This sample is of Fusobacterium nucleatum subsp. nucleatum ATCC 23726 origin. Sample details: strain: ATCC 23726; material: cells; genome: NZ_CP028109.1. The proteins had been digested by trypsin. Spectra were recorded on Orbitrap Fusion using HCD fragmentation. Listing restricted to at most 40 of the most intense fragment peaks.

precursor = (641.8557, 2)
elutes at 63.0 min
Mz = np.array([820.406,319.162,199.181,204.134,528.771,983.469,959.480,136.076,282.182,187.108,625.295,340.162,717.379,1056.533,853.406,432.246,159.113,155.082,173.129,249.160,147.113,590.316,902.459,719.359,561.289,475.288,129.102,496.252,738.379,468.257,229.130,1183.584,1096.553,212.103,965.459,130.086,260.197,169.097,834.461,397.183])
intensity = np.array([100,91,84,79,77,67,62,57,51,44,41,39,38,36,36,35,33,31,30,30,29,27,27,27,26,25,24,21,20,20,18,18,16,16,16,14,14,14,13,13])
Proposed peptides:
#1 LIPGGQGVEIN[Deamidated]GK 99%
PTMs: deamidation on N11
Error: +3.1 ppm
Backbone bonds with an ion: 9 of 12
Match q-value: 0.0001
Explained peaks: y3 (319.162), a2 (199.181), y2 (204.134), y11²⁺ (528.771), y10 (959.480), y2-NH3 (187.108), int PGGQ (340.162), y7 (717.379), y11 (1056.533), y4 (432.246), int PG (155.082), y1 (147.113), y9 (902.459), y5 (561.289), y1-H2O (129.102), int PGGQGV (496.252), int PGG (212.103), y1-NH3 (130.086), int PGGQG (397.183)